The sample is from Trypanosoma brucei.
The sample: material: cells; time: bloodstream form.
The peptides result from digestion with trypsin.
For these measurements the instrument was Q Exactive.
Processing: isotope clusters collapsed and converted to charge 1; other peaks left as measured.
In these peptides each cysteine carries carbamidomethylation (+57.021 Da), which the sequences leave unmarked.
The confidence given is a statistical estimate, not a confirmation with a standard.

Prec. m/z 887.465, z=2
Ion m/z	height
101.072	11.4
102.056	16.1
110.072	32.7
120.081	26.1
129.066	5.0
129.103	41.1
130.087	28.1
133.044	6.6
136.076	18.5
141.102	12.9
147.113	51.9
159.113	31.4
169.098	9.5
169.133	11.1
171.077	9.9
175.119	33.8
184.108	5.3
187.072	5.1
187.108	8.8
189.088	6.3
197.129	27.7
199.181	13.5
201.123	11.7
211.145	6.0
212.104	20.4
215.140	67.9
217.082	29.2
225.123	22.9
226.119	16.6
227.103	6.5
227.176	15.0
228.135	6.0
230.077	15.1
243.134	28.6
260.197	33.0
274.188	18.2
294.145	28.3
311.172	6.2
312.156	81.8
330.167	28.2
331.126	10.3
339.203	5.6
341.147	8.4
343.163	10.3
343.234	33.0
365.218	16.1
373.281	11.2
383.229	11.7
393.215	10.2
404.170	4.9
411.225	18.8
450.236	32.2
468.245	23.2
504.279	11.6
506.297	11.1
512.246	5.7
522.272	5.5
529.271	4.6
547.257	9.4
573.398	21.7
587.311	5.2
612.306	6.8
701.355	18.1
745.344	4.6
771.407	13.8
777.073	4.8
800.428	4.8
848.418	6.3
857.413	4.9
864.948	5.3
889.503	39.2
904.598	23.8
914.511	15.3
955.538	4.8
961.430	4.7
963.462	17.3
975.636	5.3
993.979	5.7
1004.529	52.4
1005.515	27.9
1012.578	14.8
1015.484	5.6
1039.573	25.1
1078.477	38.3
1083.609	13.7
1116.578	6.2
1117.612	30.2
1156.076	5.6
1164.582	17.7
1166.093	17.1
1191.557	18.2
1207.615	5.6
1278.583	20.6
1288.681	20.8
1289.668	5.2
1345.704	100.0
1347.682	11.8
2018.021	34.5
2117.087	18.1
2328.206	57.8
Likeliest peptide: ELSVGGNLDSNDSLILK
Probability correct: 0.99
Not ruled out: none
Formula: C75H128N20O29 | Monoisotopic mass: 1772.9156 Da | Cleavages seen: 11 of 16 | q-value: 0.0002 | Source protein: Translation initiation factor, putative (Tb05.27M3.120, Q57Z81) | Taxon: Trypanosoma brucei | Stretches of unproven order: E1-L2, G6-N7, S10-D12, S13-L14
Peak annotations:
102.056	a(1)
129.103	y(1)-H2O
130.087	y(1)-NH3
147.113	y(1)
215.140	a(2)
225.123	b(2)-H2O
243.134	b(2)
260.197	y(2)
312.156	b(3)-H2O
330.167	b(3)
343.163	int(NLD)
373.281	y(3)
411.225	b(4)-H2O
468.245	b(5)-H2O
573.398	y(5)
889.503	y(8)
1004.529	y(9)
1117.612	y(10)
1288.681	y(12)
1345.704	y(13)